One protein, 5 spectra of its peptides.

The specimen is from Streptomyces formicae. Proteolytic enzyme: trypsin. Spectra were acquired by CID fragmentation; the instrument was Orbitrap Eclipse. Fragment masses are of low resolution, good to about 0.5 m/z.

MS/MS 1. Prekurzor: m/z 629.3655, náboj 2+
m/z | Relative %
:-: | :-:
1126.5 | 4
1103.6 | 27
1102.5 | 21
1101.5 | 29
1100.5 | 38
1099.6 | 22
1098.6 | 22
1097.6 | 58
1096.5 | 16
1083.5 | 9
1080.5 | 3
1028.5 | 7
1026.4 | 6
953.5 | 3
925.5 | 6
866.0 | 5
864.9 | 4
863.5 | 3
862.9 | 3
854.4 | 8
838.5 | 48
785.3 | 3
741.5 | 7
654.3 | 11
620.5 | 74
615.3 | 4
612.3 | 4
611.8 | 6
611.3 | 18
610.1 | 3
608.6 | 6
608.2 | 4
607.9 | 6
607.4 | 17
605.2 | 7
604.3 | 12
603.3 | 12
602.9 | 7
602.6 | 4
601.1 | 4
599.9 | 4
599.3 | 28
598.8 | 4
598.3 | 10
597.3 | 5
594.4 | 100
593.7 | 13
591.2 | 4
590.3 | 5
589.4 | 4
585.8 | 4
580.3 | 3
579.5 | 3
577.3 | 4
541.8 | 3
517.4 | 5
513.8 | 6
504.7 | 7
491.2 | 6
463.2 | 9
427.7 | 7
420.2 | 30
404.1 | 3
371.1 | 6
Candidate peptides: {"(+304.21)-DALHLATGR": "very high"}
Fragment ions: 620.5 = prec-H2O^2, 838.5 = y8, 420.2 = b1, 604.3 = b3, 654.3 = y6, 463.2 = a2, 1083.5 = b8, 854.4 = b5, 605.2 = b3 isotope, 741.5 = b4, 491.2 = b2, 925.5 = b6, 517.4 = y5, 404.1 = y4

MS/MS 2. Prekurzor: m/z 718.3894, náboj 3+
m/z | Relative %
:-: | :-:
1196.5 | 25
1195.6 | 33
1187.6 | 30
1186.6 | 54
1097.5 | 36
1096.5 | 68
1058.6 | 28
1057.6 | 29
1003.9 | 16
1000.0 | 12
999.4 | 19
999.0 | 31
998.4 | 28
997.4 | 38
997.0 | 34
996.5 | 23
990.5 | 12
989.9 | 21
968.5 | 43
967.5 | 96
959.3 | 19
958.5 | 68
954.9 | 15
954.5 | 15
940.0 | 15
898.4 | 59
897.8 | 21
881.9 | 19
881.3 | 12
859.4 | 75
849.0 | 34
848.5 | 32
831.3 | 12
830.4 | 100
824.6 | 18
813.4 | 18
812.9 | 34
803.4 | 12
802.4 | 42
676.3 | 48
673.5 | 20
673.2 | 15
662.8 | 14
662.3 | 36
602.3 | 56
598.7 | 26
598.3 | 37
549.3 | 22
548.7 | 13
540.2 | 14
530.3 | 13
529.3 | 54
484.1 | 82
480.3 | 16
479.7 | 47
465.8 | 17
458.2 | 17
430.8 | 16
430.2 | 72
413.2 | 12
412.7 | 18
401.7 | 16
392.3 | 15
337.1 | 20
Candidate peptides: {"(+304.21)-SPLAEGVVEHDGEAVLAR": "very high"}
Fragment ions: 830.4 = y8, 967.5 = y9, 484.1 = y9^2, 859.4 = b6, 958.5 = b7, 1096.5 = y10, 898.4 = b15^2, 602.3 = b3, 529.3 = y5, 1186.6 = b9, 676.3 = y13^2, 968.5 = y9 isotope, 802.4 = b5, 598.3 = y11^2, 662.3 = b10^2, 1097.5 = y10 isotope, 812.9 = b13^2, 1195.6 = y11, 848.5 = b14^2, 1187.6 = b9 isotope, 1057.6 = b8, 1196.5 = y11 isotope, 549.3 = y10^2, 989.9 = b17^2, 673.5 = b4, 881.9 = y17^2, 959.3 = b7 isotope, 458.2 = y4, 392.3 = b1, 954.5 = b16^2, 530.3 = y5 isotope, 803.4 = b5 isotope, 831.3 = y8 isotope

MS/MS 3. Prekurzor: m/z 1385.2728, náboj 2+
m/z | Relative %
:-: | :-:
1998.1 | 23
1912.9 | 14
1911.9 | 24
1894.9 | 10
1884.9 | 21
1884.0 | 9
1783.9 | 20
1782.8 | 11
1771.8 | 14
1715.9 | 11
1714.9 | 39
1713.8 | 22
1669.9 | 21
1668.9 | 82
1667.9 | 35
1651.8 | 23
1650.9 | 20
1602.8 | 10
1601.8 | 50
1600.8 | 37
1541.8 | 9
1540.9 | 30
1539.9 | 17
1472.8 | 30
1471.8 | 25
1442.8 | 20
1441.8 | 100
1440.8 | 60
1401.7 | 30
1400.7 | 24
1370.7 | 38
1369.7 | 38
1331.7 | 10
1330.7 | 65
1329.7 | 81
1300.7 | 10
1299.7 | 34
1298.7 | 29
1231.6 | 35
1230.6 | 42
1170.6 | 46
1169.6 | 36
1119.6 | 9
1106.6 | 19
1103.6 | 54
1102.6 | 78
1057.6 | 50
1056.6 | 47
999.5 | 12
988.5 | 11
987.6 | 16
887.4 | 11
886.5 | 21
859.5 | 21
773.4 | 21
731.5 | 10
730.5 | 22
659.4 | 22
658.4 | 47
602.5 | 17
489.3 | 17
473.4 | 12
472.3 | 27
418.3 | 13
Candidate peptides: {"(+304.21)-LALQEQDQVAAELGLLDADALLR": "very high"}
Fragment ions: 1329.7 = b9, 1102.6 = b7, 1330.7 = b9 isotope, 1440.8 = y14, 1103.6 = b7 isotope, 658.4 = y6, 1056.6 = y10, 1230.6 = b8, 1369.7 = y13, 1370.7 = y13 isotope, 1600.8 = b12, 1169.6 = y11, 1667.9 = y16, 1231.6 = b8 isotope, 1298.7 = y12, 472.3 = y4, 1471.8 = b11, 1400.7 = b10, 1651.8 = y16-NH3 isotope, 659.4 = y6 isotope, 1713.8 = b13, 730.5 = b4, 859.5 = b5, 773.4 = y7, 886.5 = y8, 1650.9 = y16-NH3, 1539.9 = y15, 489.3 = b2, 602.5 = b3, 987.6 = b6, 418.3 = b1, 999.5 = y9, 473.4 = y4 isotope, 887.4 = y8 isotope, 988.5 = b6 isotope, 1782.8 = y17, 731.5 = b4 isotope, 1884.0 = b15

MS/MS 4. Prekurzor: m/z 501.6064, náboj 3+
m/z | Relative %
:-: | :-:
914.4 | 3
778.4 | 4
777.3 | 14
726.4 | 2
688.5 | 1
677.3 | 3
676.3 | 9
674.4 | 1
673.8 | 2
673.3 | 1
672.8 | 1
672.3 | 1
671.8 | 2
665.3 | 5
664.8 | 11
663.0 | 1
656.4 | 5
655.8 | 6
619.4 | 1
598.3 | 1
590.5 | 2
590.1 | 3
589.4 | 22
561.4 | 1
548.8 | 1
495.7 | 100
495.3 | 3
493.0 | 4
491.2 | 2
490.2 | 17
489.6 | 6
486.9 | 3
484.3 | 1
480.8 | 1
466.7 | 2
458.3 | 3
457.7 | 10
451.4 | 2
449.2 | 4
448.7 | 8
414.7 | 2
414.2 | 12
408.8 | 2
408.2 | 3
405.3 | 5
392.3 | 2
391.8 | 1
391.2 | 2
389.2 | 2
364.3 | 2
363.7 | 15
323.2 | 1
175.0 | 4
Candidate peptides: {"(+304.21)-NAVHTWTVDR": "very high"}
Fragment ions: 495.7 = prec-H2O^3, 589.4 = b3, 490.2 = y4 or b2, 363.7 = b4^2, 777.3 = y6, 414.2 = b5^2, 664.8 = b9^2, 457.7 = y7^2, 676.3 = y5, 448.7 = y7-H2O^2, 655.8 = b9-H2O^2, 405.3 = b5-H2O^2, 778.4 = y6 isotope, 175.0 = y1, 914.4 = y7, 677.3 = y5 isotope

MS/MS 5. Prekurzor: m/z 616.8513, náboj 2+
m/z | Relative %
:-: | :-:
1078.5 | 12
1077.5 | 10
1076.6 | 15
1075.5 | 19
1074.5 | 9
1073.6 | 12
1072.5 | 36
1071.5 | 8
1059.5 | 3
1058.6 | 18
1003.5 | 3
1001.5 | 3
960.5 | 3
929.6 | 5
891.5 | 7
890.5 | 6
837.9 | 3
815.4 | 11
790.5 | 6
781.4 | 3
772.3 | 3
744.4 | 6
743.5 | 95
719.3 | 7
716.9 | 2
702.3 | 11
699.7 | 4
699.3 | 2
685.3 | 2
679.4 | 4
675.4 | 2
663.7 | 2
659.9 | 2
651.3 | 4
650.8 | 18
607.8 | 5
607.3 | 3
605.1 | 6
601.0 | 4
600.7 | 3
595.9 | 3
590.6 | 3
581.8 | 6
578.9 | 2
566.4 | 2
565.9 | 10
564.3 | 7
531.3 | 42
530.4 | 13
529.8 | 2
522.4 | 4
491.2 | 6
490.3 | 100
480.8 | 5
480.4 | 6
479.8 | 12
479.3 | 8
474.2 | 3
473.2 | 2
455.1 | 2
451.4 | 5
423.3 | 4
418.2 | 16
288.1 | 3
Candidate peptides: {"(+304.21)-LLPDWER": "very high"}
Fragment ions: 490.3 = y3, 743.5 = b4, 531.3 = b2, 1058.6 = b6, 418.2 = b1, 815.4 = y6, 702.3 = y5, 744.4 = b4 isotope, 491.2 = y3 isotope, 929.6 = b5, 1059.5 = b6 isotope, 473.2 = y3-NH3, 685.3 = y5-NH3

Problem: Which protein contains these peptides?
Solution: Bifunctional uridylyltransferase/uridylyl-removing enzyme (glnD, A0A291QGY9).

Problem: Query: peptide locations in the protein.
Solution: DALHLATGR (237-245), LALQEQDQVAAELGLLDADALLR (250-272), SPLAEGVVEHDGEAVLAR (327-344), LLPDWER (422-428), NAVHTWTVDR (436-445).

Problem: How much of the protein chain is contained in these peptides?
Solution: 67 of the 827 residues, or 8%.